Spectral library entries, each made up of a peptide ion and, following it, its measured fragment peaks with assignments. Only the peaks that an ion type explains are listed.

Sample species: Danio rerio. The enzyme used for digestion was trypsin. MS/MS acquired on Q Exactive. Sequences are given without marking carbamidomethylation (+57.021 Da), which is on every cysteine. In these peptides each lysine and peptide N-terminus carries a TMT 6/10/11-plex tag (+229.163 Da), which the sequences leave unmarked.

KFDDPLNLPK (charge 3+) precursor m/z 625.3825
120.081|14 = F immonium, 230.170|95 = tag ion, 237.168|4 = y2++, 325.188|5 = internal PLN, 376.276|50 = y1+, 425.265|25 = b3++
473.329|100 = y2+, 473.775|3 = b4-H2O++, 482.779|85 = b4++, 531.305|19 = b5++, 586.414|3 = y3+, 587.848|13 = b6++
644.870|11 = b7++, 700.459|5 = y4+, 910.590|10 = y6+, 964.550|14 = b4+
Match confidence: 99%

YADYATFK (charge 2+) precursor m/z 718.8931
120.081|2 = F immonium, 136.076|7 = Y immonium, 230.170|100 = tag ion, 365.239|6 = a1+, 376.276|32 = y1+, 393.234|11 = b1+
464.271|6 = b2+, 523.346|8 = y2+, 579.298|38 = b3+, 624.393|8 = y3+, 695.432|7 = y4+, 714.369|4 = a4+
742.357|8 = b4+, 813.396|9 = b5+, 858.493|9 = y5+, 914.445|4 = b6+, 973.517|2 = y6+, 1044.553|2 = y7+
Match confidence: 99%